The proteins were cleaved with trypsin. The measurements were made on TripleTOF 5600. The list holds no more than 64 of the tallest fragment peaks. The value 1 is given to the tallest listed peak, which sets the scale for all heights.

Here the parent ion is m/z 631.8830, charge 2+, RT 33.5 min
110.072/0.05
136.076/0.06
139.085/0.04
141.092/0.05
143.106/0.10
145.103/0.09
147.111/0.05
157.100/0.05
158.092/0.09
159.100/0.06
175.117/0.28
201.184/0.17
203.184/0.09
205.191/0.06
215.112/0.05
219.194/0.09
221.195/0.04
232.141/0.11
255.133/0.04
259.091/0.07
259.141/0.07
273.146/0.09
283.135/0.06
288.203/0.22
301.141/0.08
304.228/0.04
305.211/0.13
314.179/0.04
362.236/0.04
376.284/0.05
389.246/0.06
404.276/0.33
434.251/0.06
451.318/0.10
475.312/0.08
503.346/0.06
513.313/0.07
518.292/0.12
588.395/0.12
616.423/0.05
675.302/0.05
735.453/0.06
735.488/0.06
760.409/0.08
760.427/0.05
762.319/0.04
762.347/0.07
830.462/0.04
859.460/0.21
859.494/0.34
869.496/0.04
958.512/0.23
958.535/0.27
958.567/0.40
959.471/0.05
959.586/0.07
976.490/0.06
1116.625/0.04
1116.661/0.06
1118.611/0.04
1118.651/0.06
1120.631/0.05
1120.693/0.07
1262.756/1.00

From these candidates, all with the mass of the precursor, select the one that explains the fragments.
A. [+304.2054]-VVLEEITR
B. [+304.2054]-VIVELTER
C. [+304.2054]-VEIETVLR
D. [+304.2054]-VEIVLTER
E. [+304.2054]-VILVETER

Answer: A, [+304.2054]-VVLEEITR.

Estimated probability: 99%
Assigned peaks: 175.117 is y1 | 389.246 is y3 | 518.292 is y4 | 760.427 is y6 | 859.494 is y7 | 404.276 is b1 | 503.346 is b2 | 616.423 is b3 | 158.092 is y1-NH3 | 259.141 is y2-NH3 | 376.284 is a1 | 1262.756 is p | 305.211 is tag ion